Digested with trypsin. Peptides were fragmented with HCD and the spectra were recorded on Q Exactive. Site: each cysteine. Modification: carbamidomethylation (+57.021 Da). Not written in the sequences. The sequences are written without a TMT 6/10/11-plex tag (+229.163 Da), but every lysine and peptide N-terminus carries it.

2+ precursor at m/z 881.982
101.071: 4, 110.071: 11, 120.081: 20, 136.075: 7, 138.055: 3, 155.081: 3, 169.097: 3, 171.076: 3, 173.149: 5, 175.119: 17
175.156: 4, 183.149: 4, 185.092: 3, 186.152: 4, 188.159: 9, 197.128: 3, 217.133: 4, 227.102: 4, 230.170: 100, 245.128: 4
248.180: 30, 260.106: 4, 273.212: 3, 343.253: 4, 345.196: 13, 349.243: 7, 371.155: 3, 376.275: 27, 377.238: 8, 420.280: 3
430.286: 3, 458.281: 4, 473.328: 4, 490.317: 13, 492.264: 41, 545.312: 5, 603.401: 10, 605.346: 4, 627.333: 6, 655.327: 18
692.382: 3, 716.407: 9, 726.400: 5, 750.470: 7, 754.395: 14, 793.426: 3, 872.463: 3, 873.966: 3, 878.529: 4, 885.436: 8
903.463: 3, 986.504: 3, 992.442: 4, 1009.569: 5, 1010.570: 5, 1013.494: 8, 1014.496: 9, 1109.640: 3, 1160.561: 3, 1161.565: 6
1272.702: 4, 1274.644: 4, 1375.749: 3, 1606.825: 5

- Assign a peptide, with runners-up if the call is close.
  1. FDYVMQFLNK [very strong]

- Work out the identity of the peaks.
  imm. Q at 101.071 | imm. F at 120.081 | imm. Y at 136.075 | tag ion at 230.170 | a1 at 349.243 | y1 at 376.275 | b1 at 377.238 | y2 at 490.317 | b2 at 492.264 | y3 at 603.401 | a3 at 627.333 | b3 at 655.327 | a4 at 726.400 | y4 at 750.470 | b4 at 754.395 | y5 at 878.529 | b5 at 885.436 | y6 at 1009.569 | y6 isotope at 1010.570 | b6 at 1013.494 | b6 isotope at 1014.496 | b7 at 1160.561